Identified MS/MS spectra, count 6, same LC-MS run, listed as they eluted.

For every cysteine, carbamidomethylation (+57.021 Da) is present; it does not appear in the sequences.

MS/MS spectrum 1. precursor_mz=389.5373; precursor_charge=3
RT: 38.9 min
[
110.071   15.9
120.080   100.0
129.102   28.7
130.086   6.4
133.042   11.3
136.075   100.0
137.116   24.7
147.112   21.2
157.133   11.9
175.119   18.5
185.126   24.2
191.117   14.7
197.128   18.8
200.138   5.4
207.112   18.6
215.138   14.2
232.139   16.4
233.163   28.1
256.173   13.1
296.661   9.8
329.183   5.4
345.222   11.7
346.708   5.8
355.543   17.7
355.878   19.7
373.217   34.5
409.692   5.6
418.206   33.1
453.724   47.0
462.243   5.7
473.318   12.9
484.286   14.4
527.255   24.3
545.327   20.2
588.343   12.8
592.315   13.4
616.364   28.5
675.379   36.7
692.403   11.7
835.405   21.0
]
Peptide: LFACSN[Deamidated]KIGR
Certainty: near certain
Runners-up: none
PTMs: deamidation on N6
Formula: C50H83N15O15S
Intensity explained: 44%
Measured neutral mass: 1165.590 Da
Order not shown by the fragments: none
Explained peaks: {"120.080": "Imm-F", "453.724": "y(8)++", "675.379": "y(6)", "418.206": "y(7)++", "233.163": "a(2)", "527.255": "y(9)++", "835.405": "y(7)", "175.119": "y(1)", "232.139": "y(2)", "473.318": "y(4)", "588.343": "y(5)", "345.222": "y(3)", "133.042": "Imm-C(cam)", "409.692": "y(7)-NH3++", "329.183": "y(6)-H2O++"}

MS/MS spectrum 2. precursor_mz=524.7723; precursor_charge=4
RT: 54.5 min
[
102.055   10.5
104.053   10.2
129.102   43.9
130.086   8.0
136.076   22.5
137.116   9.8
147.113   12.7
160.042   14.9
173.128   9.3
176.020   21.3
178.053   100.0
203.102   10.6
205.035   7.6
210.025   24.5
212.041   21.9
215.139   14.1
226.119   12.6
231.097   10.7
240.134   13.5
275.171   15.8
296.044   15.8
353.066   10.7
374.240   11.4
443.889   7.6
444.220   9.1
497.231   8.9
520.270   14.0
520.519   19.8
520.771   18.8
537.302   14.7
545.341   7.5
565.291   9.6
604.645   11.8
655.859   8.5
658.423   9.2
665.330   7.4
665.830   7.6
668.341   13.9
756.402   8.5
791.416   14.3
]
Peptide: QGVTEAAEKTKEGVMYVGAK
Certainty: very likely
Runners-up: none
PTMs: none
Formula: C90H150N24O31S
Intensity explained: 47%
Measured neutral mass: 2095.060 Da
Order not shown by the fragments: Q1-V3, T4-E5, A6-E8, K9-G13, G18-A19
Explained peaks: {"129.102": "y(1)-H2O", "136.076": "Imm-Y", "520.519": "precursor-NH3++++", "520.771": "precursor-NH3++++ isotope", "275.171": "y(3)", "537.302": "y(5)", "791.416": "y(15)++", "520.270": "precursor-H2O++++", "668.341": "y(6)", "147.113": "y(1)", "604.645": "y(17)+++", "374.240": "y(4)", "102.055": "Imm-E", "104.053": "Imm-M", "444.220": "b(13)+++ isotope", "497.231": "b(5)-H2O", "655.859": "y(12)++", "130.086": "y(1)-NH3", "443.889": "b(13)+++", "665.830": "b(13)++ isotope", "665.330": "b(13)++"}

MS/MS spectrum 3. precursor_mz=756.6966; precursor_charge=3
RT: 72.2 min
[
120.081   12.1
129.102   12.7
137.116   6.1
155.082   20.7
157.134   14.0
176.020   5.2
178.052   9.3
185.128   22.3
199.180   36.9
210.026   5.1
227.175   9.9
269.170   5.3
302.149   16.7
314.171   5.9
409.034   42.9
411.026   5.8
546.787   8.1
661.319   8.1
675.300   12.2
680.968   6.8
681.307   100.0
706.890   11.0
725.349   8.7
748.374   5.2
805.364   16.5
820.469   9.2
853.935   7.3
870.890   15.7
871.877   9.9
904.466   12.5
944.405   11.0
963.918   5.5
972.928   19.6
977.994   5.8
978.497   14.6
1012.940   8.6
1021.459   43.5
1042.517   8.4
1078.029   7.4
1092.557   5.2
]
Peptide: IIPGFMCQGGDFTRPNGTGDK
Certainty: very likely
Runners-up: none
PTMs: only the fixed ones
Formula: C97H150N28O31S2
Intensity explained: 50%
Measured neutral mass: 2267.068 Da
Order not shown by the fragments: G4-F5, G9-D11, F12-K21
Explained peaks: {"681.307": "y(19)+++", "1021.459": "y(19)++", "199.180": "a(2)", "972.928": "y(18)++", "805.364": "y(15)++", "870.890": "y(16)++", "120.081": "Imm-F", "227.175": "b(2)", "725.349": "y(14)++", "1012.940": "y(19)-NH3++", "546.787": "y(10)++", "661.319": "y(13)++", "963.918": "y(18)-H2O++", "1092.557": "y(10)"}

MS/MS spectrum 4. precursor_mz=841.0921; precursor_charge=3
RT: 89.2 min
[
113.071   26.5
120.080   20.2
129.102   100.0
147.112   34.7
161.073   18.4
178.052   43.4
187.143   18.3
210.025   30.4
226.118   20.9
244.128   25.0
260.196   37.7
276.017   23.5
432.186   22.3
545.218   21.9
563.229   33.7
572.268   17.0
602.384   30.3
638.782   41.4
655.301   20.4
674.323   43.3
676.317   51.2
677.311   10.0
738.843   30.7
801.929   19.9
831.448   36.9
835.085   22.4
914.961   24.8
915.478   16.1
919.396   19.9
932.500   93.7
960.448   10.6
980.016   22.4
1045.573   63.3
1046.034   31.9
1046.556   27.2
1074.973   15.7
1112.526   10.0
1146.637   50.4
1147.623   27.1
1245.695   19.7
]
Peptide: GMDKMIQDGKGDVTITNDGATILK
Certainty: near certain
Runners-up: none
PTMs: none
Formula: C105H181N29O38S2
Intensity explained: 72%
Measured neutral mass: 2520.254 Da
Order not shown by the fragments: G1-K4, Q7-D8, G9-D12, N17-D18, G19-T21
Explained peaks: {"129.102": "y(1)-H2O", "932.500": "y(9)", "1045.573": "y(10)", "676.317": "b(6)", "1146.637": "y(11)", "638.782": "b(12)++", "260.196": "y(2)", "831.448": "y(8)", "147.112": "y(1)", "563.229": "b(5)", "738.843": "b(14)++", "602.384": "y(6)", "244.128": "internal DK", "914.961": "y(18)-NH3++", "835.085": "precursor-H2O+++", "980.016": "y(19)++", "432.186": "b(4)", "545.218": "b(5)-H2O", "801.929": "y(16)++", "919.396": "b(8)", "1245.695": "y(12)", "161.073": "a(2)", "187.143": "y(3)++", "572.268": "b(11)-H2O++", "915.478": "y(9)-NH3", "960.448": "b(18)++"}

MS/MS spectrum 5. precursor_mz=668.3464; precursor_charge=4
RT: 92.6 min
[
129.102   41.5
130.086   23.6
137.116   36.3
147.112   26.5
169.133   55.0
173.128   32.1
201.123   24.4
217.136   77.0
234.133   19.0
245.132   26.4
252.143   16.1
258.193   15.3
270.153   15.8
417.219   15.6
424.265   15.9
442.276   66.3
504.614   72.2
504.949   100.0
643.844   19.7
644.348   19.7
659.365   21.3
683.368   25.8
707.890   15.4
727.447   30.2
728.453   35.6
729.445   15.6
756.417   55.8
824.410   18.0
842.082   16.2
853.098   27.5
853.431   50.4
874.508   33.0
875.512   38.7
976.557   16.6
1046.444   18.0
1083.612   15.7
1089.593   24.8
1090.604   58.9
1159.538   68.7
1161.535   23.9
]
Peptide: LSDGRELCLDPKENWVQRVVEK
Certainty: very likely
Runners-up: none
PTMs: only the fixed ones
Formula: C115H188N34O37S
Intensity explained: 45%
Measured neutral mass: 2669.356 Da
Order not shown by the fragments: D3-D10, E13-E21
Explained peaks: {"504.949": "y(12)+++ isotope", "504.614": "y(12)+++", "1159.538": "b(10)", "756.417": "y(12)++", "853.431": "y(21)+++ isotope", "129.102": "y(1)-H2O", "173.128": "a(2)", "853.098": "y(21)+++", "147.112": "y(1)", "201.123": "b(2)", "130.086": "y(1)-NH3", "643.844": "y(10)++", "644.348": "y(10)++ isotope", "842.082": "b(21)+++", "707.890": "y(11)++"}

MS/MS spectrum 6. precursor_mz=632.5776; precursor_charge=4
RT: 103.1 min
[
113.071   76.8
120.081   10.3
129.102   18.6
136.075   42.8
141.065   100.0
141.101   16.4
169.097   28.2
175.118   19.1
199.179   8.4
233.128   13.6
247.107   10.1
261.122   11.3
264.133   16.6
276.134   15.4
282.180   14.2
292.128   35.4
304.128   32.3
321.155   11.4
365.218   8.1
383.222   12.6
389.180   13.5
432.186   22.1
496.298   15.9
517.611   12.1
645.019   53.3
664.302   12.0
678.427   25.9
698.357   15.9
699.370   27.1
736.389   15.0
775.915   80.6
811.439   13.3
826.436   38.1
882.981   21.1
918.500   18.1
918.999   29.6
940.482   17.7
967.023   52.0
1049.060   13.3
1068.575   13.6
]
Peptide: [Carbamyl]-PYQYPALTPEQKKELSDIAHR
Certainty: near certain
Runners-up: none
PTMs: carbamylation on the N-terminus
Formula: C113H175N31O35
Intensity explained: 86%
Measured neutral mass: 2526.281 Da
Order not shown by the fragments: P9-K12, S16-D17, I18-H20
Explained peaks: {"141.065": "b(1)", "775.915": "y(13)++", "113.071": "a(1)", "645.019": "y(17)+++", "967.023": "y(17)++", "136.075": "Imm-Y", "826.436": "y(14)++", "292.128": "internal YQ", "304.128": "b(2)", "918.999": "y(16)++ isotope", "169.097": "internal PA", "699.370": "y(18)+++", "432.186": "b(3)", "882.981": "y(15)++", "175.118": "y(1)", "918.500": "y(16)++", "940.482": "y(8)", "264.133": "internal YQ-CO", "141.101": "internal PA-CO", "698.357": "y(6)", "496.298": "y(4)", "276.134": "a(2)", "282.180": "internal PAL", "1068.575": "y(9)", "233.128": "internal YP-CO", "389.180": "internal QYP", "811.439": "y(7)", "517.611": "y(13)+++", "261.122": "internal YP"}

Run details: This one is from Homo sapiens. Proteolytic enzyme: trypsin. Precursor fragmentation: HCD.